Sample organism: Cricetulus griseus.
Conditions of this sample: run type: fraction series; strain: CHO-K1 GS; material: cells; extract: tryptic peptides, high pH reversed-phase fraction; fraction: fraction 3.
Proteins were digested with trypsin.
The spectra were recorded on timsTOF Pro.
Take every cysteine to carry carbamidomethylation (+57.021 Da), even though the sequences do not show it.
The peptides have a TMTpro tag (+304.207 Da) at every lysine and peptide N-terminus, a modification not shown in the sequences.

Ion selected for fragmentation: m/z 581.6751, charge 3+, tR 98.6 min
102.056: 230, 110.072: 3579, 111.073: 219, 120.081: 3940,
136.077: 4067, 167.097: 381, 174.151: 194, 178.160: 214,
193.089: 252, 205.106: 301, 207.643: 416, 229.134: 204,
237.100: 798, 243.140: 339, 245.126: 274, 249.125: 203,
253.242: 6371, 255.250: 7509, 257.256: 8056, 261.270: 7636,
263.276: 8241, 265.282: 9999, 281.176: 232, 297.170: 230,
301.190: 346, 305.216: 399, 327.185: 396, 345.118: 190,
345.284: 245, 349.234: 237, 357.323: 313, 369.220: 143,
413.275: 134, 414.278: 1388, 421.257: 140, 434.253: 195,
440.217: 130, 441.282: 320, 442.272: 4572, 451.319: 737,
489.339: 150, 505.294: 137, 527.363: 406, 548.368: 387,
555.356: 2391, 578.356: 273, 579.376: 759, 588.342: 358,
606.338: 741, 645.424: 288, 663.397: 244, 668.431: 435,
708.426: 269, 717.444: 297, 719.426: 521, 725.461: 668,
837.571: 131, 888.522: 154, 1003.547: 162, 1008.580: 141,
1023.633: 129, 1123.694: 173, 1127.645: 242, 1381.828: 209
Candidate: HIIGYFEQK
Confidence in the match: confident
Modified residues: only the fixed ones
Mass error: +1.3 ppm
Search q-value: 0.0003
Measured neutral mass: 1742.003 Da
Order taken from the database: I3-G4
Interpreted peaks:
y1: 451.319
y2: 579.376
y3: 708.426
b1: 442.272
b2: 555.356
b4: 725.461
b5: 888.522
a1: 414.278
a2: 527.363
immonium E: 102.056
immonium H: 110.072
immonium F: 120.081
immonium Y: 136.077
cleaved tag: 305.216